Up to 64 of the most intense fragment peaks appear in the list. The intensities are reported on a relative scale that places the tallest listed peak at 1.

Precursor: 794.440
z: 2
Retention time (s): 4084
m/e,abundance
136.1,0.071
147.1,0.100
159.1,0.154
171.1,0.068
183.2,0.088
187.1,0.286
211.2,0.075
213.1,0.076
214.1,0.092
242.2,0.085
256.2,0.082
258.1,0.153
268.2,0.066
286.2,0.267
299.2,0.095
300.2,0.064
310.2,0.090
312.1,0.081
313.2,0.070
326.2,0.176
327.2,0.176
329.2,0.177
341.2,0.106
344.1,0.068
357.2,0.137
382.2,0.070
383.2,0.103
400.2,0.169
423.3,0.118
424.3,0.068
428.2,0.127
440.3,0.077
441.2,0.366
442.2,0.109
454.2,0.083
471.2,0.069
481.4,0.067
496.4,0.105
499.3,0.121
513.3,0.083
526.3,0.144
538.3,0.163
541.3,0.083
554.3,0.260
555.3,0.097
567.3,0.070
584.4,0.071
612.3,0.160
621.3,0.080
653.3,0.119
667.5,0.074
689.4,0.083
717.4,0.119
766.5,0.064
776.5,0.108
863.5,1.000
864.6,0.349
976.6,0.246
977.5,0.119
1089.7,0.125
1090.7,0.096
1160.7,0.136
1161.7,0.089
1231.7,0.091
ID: GEVAAALIPLDDLYK
Match confidence: 0.99
Mods: none; Chemical formula: C73H118N16O23; Theoretical neutral mass: 1586.8556 Da; Intensity explained: 58%; Cleavages seen: 13 of 14; Source protein: Uncharacterized protein (Tb11.02.0800, Q386I2); Neutral mass: 1586.865 Da
Marked peaks: 136.1: imm Y, 147.1: y1, 159.1: a2, 187.1: b2, 258.1: a3, 268.2: b3-H2O, 286.2: b3, 310.2: y2, 329.2: a4, 357.2: b4, 400.2: a5, 423.3: y3, 428.2: b5, 471.2: a6, 481.4: b6-H2O, 499.3: b6, 538.3: y4, 584.4: a7, 612.3: b7, 653.3: y5, 766.5: y6, 863.5: y7, 864.6: y7 M+1, 976.6: y8, 977.5: y8 M+1, 1089.7: y9, 1090.7: y9 M+1, 1160.7: y10, 1161.7: y10 M+1, 1231.7: y11

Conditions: Organism(s): Trypanosoma brucei. Sample details: strain: procyclic form 29-13; material: mitochondrial extract; extract: streptavidin pulldown of biotinylated proteins; genotype: RESC6-TurboID, RESC14 RNAi. Enzymatic digestion was performed using trypsin. Instrument used: Orbitrap Fusion Lumos. Fragmentation used: HCD. Fragment masses are of low resolution, good to about 0.5 m/z.